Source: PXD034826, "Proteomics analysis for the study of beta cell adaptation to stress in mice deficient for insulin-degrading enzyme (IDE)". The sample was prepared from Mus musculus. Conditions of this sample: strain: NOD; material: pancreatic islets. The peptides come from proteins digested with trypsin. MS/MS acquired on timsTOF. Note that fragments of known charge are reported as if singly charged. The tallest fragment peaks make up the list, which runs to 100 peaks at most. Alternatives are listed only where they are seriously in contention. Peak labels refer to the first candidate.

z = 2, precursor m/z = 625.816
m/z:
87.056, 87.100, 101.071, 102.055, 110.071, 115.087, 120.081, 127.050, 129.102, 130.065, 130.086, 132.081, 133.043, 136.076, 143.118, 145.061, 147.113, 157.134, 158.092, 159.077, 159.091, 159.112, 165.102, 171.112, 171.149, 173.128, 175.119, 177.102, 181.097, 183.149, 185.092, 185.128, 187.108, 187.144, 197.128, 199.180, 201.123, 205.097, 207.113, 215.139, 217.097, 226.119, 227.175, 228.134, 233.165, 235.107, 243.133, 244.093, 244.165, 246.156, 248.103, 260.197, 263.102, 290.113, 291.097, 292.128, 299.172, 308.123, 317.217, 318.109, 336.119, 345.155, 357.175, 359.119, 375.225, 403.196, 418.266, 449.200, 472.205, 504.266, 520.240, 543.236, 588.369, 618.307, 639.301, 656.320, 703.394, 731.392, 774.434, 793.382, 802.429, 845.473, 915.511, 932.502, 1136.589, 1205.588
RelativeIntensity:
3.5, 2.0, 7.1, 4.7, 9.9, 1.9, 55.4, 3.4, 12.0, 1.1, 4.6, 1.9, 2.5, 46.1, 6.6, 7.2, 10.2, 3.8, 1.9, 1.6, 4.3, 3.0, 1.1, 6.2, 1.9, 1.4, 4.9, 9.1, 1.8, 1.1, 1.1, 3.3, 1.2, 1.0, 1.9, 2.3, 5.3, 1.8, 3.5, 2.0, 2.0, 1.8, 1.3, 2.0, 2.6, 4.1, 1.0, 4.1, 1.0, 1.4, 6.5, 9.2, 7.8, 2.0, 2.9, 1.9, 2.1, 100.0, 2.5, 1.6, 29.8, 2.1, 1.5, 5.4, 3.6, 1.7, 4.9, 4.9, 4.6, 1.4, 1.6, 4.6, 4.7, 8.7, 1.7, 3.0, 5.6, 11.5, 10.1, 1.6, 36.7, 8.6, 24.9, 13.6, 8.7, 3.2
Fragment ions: [(147.11, "y1 +K"), (260.20, "y2 +L"), (375.23, "y3 +D"), (504.27, "y4 +E"), (618.31, "y5 +N"), (731.39, "y6 +L"), (802.43, "y7 +A"), (915.51, "y8 +I"), (336.12, "b2 +[+57.0215]-DY"), (449.20, "b3 +I"), (520.24, "b4 +A"), (129.10, "y1-H2O"), (130.09, "y1-NH3"), (318.11, "b2-H2O"), (145.06, "a1"), (308.12, "a2"), (157.13, "internal IA-CO"), (185.13, "internal IA"), (228.13, "internal LN"), (244.09, "internal NE"), (299.17, "internal ALN"), (357.18, "internal LNE"), (359.12, "internal NED"), (472.21, "internal LNED"), (87.06, "immonium N"), (102.06, "immonium E"), (136.08, "immonium Y")]
Match: [+57.0215]-DYIALNEDLK 0.60; or D[+57.0215]YIALNEDLK 0.05
Observed mass: 1249.617 Da